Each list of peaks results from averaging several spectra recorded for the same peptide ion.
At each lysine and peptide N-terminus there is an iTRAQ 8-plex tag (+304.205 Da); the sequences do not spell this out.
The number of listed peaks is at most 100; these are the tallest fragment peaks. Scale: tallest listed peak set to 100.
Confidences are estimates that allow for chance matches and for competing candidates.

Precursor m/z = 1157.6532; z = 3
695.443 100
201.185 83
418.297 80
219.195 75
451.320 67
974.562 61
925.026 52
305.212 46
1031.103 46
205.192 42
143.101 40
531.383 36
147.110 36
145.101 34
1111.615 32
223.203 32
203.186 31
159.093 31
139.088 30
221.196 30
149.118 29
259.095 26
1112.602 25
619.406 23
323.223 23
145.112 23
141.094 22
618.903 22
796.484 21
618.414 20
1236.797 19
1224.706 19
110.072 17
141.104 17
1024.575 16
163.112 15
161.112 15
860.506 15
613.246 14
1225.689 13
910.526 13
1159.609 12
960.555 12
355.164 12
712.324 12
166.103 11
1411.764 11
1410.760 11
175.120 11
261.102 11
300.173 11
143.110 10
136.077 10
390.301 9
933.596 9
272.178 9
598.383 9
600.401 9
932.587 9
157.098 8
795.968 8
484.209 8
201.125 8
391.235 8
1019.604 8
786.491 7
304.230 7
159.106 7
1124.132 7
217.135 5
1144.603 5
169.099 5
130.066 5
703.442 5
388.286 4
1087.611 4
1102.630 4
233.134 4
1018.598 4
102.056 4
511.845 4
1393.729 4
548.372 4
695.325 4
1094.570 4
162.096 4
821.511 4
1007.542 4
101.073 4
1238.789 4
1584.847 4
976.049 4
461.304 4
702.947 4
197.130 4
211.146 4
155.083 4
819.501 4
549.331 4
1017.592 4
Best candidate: LLSWKPAGEEEVLWLSNNTPFK
Estimated probability: 0.99
Not ruled out: -
Modified residues: only the fixed ones
Calculated monoisotopic mass: 3469.9378 Da
Intensity explained: 53%
Taxon: Escherichia coli
Peaks accounted for: 102.056 (imm. E), 141.104 (PA-CO internal), 159.093 (imm. W), 169.099 (PA internal), 201.125 (LS internal), 259.095 (EE internal), 272.178 (LW-CO internal), 300.173 (LW internal), 305.212 (cleaved tag), 355.164 (PAGE internal), 390.301 (a1), 418.297 (b1), 451.320 (y1), 484.209 (PAGEE internal), 531.383 (b2), 598.383 (y2), 600.401 (b3-H2O), 613.246 (PAGEEE internal), 618.414 (b3), 618.903 (b5^2+), 619.406 (b5^2+ isotope), 695.443 (y3), 702.947 (b7^2+), 703.442 (b7^2+ isotope), 786.491 (b4-H2O), 795.968 (b9^2+), 796.484 (y4), 819.501 (LSWK internal), 860.506 (b10^2+), 910.526 (y5), 925.026 (b11^2+), 974.562 (b12^2+), 1007.542 (y6-NH3), 1024.575 (y6), 1031.103 (b13^2+), 1094.570 (y7-NH3), 1111.615 (y7), 1112.602 (y7 isotope), 1124.132 (b14^2+), 1224.706 (y8), 1236.797 (b5), 1393.729 (y9-NH3), 1410.760 (y9), 1411.764 (y9 isotope)

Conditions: The material is from Escherichia coli. Fragmentation | HCD.